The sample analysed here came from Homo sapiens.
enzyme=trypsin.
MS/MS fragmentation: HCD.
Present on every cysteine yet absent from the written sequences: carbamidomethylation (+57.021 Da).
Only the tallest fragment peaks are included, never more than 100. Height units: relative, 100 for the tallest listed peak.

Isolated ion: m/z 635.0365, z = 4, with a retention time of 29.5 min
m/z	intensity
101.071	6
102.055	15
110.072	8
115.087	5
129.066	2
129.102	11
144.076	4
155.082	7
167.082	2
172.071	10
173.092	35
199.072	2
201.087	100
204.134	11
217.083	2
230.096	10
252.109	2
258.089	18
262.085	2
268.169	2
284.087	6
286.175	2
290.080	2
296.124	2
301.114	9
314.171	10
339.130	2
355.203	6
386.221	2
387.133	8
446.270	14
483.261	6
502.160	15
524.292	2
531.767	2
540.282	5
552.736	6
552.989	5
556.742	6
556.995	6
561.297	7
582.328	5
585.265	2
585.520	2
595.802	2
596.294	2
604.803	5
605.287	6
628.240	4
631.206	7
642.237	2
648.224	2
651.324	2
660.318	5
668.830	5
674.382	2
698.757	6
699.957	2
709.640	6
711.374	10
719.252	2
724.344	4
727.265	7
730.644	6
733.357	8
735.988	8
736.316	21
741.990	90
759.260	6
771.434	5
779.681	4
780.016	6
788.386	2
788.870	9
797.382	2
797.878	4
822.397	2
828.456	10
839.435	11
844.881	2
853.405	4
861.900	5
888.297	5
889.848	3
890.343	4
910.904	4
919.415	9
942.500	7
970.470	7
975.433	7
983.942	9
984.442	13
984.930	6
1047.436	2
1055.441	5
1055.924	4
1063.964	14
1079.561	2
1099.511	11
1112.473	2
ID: AEIPCEDEQEQEHNGPLDNKGK, confident, 99%
Modified residues: only the fixed ones
Molecular formula: C103H161N31O42S
Precursor error: +1.3 ppm
Bonds covered: 18 of 21
Organism: Homo sapiens
Order not fixed by the main ion series: A1-E2, N19-K20, G21-K22
Peaks accounted for:
204.134: y2
446.270: y4
561.297: y5
674.382: y6
771.434: y7
386.221: y7^2
828.456: y8
942.500: y9
1079.561: y10
540.282: y10^2
604.803: y11^2
668.830: y12^2
733.357: y13^2
797.382: y14^2
861.900: y15^2
919.415: y16^2
983.942: y17^2
1063.964: y18^2
709.640: y18^3
1112.473: y19^2
741.990: y19^3
556.742: y19^4
779.681: y20^3
201.087: b2
314.171: b3
129.102: y1-H2O
531.767: y10-NH3^2
595.802: y11-H2O^2
596.294: y11-NH3^2
660.318: y12-NH3^2
724.344: y13-H2O^2
788.386: y14-H2O^2
788.870: y14-NH3^2
910.904: y16-NH3^2
975.433: y17-NH3^2
1055.441: y18-NH3^2
173.092: a2
286.175: a3
144.076: NG-CO internal
155.082: GP internal
172.071: NG internal
230.096: PC-CO internal
252.109: HN internal
258.089: PC internal
262.085: CE-CO internal
290.080: CE internal
387.133: PCE internal
502.160: PCED internal
631.206: PCEDE internal
759.260: PCEDEQ internal
101.071: Imm-Q
102.055: Imm-E
110.072: Imm-H
556.995: y19^4 iso1
780.016: y20^3 iso1
984.442: y17^2 iso1